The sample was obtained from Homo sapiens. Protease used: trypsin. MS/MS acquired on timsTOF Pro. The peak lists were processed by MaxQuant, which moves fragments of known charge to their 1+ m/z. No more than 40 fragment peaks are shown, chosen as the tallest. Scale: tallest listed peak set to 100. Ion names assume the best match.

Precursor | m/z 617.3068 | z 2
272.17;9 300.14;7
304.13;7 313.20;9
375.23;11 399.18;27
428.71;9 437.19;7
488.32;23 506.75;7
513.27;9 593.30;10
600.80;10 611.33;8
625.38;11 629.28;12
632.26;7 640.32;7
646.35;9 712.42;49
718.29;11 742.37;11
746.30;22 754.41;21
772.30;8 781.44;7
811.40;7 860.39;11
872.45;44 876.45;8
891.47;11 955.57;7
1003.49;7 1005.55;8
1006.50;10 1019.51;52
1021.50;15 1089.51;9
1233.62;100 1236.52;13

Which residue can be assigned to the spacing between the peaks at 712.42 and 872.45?
The gap is 160.03, which matches cysteine (C) with carbamidomethylation, residue mass 160.03.

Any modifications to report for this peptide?
Yes. On the peptide: carbamidomethylation on C4.

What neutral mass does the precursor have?
Applying (m/z − 1.00728) × 2 yields 1232.599 Da.

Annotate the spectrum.
y5++ at 313.20 | y4 at 488.32 | y5 at 625.38 | y6 at 712.42 | b6 at 746.30 | y7 at 872.45 | y8 at 1019.51 | prec at 1233.62

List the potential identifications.
DVFC(cam)SHLLSR
Posterior probability: 0.99

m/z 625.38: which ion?
The peak at m/z 625.38 belongs to y5, i.e. the last 5 residues (HLLSR), charge 1+.